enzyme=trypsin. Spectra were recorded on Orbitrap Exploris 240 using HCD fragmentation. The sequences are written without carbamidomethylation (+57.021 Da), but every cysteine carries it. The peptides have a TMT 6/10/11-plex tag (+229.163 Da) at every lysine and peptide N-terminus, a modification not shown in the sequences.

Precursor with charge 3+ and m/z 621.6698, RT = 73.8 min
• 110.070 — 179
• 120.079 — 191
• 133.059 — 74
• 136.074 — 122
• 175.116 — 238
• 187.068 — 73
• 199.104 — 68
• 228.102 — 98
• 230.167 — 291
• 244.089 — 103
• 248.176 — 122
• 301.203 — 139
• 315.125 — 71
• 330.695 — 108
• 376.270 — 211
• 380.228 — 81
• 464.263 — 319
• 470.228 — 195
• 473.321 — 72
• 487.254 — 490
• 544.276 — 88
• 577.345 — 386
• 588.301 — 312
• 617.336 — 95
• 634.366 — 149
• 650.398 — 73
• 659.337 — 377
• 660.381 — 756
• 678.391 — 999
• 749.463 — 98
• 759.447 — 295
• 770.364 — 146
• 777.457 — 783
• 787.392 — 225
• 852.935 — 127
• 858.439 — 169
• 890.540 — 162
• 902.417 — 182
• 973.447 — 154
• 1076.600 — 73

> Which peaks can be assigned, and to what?
Y immonium (136.074), y1 (175.116), AD internal (187.068), TP internal (199.104), tag ion (230.167), DQ internal (244.089), b1 (301.203), ADQ internal (315.125), b2 (464.263), y4-NH3 (470.228), y4 (487.254), b3 (577.345), y5 (588.301), a4 (650.398), y6 (659.337), b4-H2O (660.381), b4 (678.391), a5 (749.463), b5-H2O (759.447), y7-NH3 (770.364), b5 (777.457), y7 (787.392), b6 (890.540), y8 (902.417), y9 (973.447), b8 (1076.600)

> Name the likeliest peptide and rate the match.
AYLTVLADQATPTNR
Assignment confidence: 0.99
Not ruled out: none found

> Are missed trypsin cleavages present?
No missed cleavages.

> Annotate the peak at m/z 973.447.
m/z: 973.447 | Ion: y9 | Description: the last 9 residues (ADQATPTNR), charge 1+

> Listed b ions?
b1, b2, b3, b4, b5, b6 and b8.